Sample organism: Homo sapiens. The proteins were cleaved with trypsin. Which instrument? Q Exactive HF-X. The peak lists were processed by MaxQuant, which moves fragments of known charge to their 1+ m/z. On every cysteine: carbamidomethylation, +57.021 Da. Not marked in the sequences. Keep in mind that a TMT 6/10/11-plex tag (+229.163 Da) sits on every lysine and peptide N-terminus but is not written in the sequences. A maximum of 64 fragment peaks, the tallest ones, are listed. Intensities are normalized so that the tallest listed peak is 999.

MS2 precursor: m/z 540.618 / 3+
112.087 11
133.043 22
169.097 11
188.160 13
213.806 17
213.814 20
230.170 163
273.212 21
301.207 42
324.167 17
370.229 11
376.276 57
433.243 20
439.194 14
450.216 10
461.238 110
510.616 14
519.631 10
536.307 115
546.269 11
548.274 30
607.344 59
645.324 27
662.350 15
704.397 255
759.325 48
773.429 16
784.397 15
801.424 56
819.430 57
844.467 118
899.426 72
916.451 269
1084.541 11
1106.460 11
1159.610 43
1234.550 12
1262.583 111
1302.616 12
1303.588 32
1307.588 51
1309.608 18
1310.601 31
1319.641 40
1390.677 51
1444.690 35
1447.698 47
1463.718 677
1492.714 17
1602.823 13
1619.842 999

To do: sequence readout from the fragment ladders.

The precursor has m/z 540.618 and charge 3+, which gives a neutral mass of 1618.832 Da.

y series, reading in from the C-terminus, initial value water plus a proton (19.018):
y1 376.276: +357.258 = K(+229.16)
y2 536.307: +160.031 = C(+57.02)
y3 607.344: +71.037 = A
y4 704.397: +97.053 = P
y5 819.430: +115.033 = D
y? 1159.610: +340.180 = an unassigned stretch
y? 1319.641: +160.031 = C(+57.02)
Remaining mass between the last y ion and MH+: 300.20 = A with the terminal +229.16

The b ladder begins at 1.007 (a proton) and is read from the N-terminus:
b1 301.207: +300.200 = A with the terminal +229.16
b2 461.238: +160.031 = C(+57.02)
b4 645.324: +184.086 = a gap that fits P + S (order open)
b5 801.424: +156.100 = R
b6 916.451: +115.027 = D
b8 1084.541: +168.090 = a gap that fits A + P (order open)
From the final b ion to the whole peptide (MH+ minus water): 517.29 = a gap that fits C(+57.02) + K(+229.16) (order open)

From these steps alone: AC[gap 184.086]RDPACK.

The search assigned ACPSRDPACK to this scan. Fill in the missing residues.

- PS: calculated 184.085, observed 184.086
Its calculated mass is 1618.833 Da, and the precursor gives 1618.832.

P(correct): 99%
Matched peaks: 112.087 Imm-R-NH3 | 133.043 Imm-C(cam) | 230.170 whole tag | 273.212 a1 | 301.207 b1 | 376.276 y1 | 433.243 a2 | 450.216 b6-NH3 2+ | 461.238 b2 | 536.307 y2 | 607.344 y3 | 645.324 b4 | 704.397 y4 | 773.429 a5 | 784.397 b5-NH3 | 801.424 b5 | 819.430 y5 | 899.426 b6-NH3 | 916.451 b6 | 1084.541 b8 | 1159.610 y8 | 1302.616 y9-NH3 | 1319.641 y9 | 1619.842 prec